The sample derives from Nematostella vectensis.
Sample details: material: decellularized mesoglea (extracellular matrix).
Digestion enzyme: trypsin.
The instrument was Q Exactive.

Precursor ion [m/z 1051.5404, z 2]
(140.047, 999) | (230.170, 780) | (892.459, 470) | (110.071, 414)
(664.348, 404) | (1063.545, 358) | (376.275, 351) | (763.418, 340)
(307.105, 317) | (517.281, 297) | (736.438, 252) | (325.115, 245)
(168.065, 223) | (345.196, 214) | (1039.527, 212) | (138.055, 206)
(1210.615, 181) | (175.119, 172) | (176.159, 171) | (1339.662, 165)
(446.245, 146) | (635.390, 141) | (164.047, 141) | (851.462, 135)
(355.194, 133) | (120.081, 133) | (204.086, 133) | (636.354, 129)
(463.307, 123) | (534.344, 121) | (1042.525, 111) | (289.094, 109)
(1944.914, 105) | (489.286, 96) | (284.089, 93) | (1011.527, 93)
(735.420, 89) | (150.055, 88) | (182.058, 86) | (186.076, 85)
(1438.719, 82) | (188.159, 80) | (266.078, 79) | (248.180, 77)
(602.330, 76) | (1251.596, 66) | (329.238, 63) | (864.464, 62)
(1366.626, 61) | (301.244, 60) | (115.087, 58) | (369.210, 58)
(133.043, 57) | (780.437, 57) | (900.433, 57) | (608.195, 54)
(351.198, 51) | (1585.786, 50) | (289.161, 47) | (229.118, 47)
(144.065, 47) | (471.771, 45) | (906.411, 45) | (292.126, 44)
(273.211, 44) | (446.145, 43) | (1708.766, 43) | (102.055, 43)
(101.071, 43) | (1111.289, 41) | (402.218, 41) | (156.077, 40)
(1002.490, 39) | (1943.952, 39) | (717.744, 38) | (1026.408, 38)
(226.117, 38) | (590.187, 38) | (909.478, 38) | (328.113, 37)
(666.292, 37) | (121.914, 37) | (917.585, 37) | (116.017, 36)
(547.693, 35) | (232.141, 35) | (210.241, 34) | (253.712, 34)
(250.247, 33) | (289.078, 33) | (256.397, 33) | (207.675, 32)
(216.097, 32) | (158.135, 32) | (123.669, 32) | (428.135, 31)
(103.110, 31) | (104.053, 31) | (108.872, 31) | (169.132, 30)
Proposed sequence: [+229.1629]-DTAFVEFPDDTTASK[+229.1629] (0.99)
Modifications: a TMT 6/10/11-plex tag on the N-terminus and a TMT 6/10/11-plex tag on K15 | Calculated mass: 2101.0621 Da | Intensity explained: 49% | Protein: RNA-binding region-containing protein 3 (NEMVEDRAFT_v1g234681, A7RZI8) | Protein's organism: Nematostella vectensis | Residues the ladder does not order: P8-D9
Assigned peaks: 230.170 -> cleaved tag; 892.459 -> b6; 664.348 -> b4; 1063.545 -> y8; 376.275 -> y1; 763.418 -> b5; 517.281 -> b3; 736.438 -> y5; 345.196 -> b1; 1039.527 -> b7; 1210.615 -> y9; 1339.662 -> y10; 446.245 -> b2; 635.390 -> y4; 851.462 -> y6; 120.081 -> imm F; 636.354 -> a4; 463.307 -> y2; 534.344 -> y3; 1042.525 -> prec-H2O++; 489.286 -> a3; 1011.527 -> a7; 735.420 -> a5; 1438.719 -> y11; 1251.596 -> b9; 864.464 -> a6; 1366.626 -> b10; 1585.786 -> y12; 102.055 -> imm E; 328.113 -> internal PDD